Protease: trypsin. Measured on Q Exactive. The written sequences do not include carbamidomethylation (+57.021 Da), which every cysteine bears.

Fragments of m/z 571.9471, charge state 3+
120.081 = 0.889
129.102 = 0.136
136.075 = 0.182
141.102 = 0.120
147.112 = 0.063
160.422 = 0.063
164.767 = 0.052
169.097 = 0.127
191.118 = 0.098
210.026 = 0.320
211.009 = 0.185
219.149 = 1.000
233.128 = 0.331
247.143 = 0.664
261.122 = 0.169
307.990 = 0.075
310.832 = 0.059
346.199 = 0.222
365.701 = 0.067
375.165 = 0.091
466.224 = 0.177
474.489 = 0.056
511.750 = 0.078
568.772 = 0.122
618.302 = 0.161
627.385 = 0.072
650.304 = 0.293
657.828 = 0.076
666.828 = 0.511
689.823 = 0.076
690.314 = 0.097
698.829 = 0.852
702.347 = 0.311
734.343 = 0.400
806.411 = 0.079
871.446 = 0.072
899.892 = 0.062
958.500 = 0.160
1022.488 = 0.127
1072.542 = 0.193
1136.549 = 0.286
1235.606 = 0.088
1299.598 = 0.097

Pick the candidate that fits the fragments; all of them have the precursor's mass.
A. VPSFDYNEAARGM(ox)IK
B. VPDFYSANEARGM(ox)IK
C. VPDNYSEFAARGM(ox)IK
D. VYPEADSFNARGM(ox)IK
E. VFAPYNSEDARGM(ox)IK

Candidate E.

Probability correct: 99%
Annotation: 120.081 = immonium F | 129.102 = y1-H2O | 136.075 = immonium Y | 141.102 = int. AP-CO | 147.112 = y1 | 169.097 = int. AP | 219.149 = a2 | 233.128 = int. PY-CO | 247.143 = b2 | 261.122 = int. PY | 346.199 = y6++ | 375.165 = int. PYN | 466.224 = y12+++ | 511.750 = y9++ | 568.772 = y10++ | 618.302 = y11-CH4SO++ | 650.304 = y11++ | 666.828 = y12-CH4SO++ | 689.823 = y12-H2O++ | 690.314 = y12-NH3++ | 698.829 = y12++ | 702.347 = y13-CH4SO++ | 734.343 = y13++ | 806.411 = y7 | 958.500 = y9-CH4SO | 1022.488 = y9 | 1072.542 = y10-CH4SO | 1136.549 = y10 | 1235.606 = y11-CH4SO | 1299.598 = y11